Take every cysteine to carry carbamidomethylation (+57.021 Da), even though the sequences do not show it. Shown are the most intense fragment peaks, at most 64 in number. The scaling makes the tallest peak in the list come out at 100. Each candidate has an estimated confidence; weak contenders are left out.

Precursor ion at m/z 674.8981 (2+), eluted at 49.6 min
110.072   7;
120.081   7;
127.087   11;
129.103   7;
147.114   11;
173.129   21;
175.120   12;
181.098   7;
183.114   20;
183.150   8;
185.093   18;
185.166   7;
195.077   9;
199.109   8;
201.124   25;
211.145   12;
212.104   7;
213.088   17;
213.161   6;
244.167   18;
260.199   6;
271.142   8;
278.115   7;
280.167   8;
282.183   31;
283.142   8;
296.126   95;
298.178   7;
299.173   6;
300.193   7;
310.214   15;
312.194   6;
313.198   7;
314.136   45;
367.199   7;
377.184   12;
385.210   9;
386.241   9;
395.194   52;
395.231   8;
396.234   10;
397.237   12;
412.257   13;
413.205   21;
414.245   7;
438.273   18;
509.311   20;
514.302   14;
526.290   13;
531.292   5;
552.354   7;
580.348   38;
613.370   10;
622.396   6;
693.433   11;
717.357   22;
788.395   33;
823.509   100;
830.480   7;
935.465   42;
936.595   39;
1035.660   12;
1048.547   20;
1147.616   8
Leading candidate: DPTVLPLVQAAPK - 0.99
Modifications: none | Calculated monoisotopic mass: 1347.7762 Da | Precursor error: +4.0 ppm | Matched intensity: 68% | Source protein: Nascent polypeptide-associated complex subunit alpha, muscle-specific form (NACA, E9PAV3) | Organism: Homo sapiens | Precursor neutral mass: 1347.782 Da
Matched peaks: y1-H2O = 129.10, y1 = 147.11, int. TV-CO = 173.13, int. PT-H2O = 181.10, int. TV-H2O = 183.11, int. LP-CO = 183.15, a2 = 185.09, int. VL-CO = 185.17, b2-H2O = 195.08, int. PT = 199.11, int. TV = 201.12, int. LP = 211.15, b2 = 213.09, int. VL = 213.16, y2 = 244.17, int. QAA = 271.14, b3-H2O = 296.13, y3-NH3 = 298.18, int. VQA = 299.17, int. VLP = 310.21, b3 = 314.14, a4 = 385.21, y4 = 386.24, b4-H2O = 395.19, y8++ = 412.26, b4 = 413.21, int. PLVQ = 438.27, int. PLVQA = 509.31, y5 = 514.30, b5 = 526.29, int. PLVQAA = 580.35, y6 = 613.37, y8 = 823.51, y9 = 936.60, y10 = 1035.66

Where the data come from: The biological source of the sample is Homo sapiens. Sample conditions: clinical group: histologically normal; time: adult; material: heart; extract: basic reversed-phase peptide fractionation; method: basic reversed-phase fractionation, LTQ Orbitrap Velos; fraction: 20. The digest was prepared with trypsin. MS2 fragmentation method: HCD.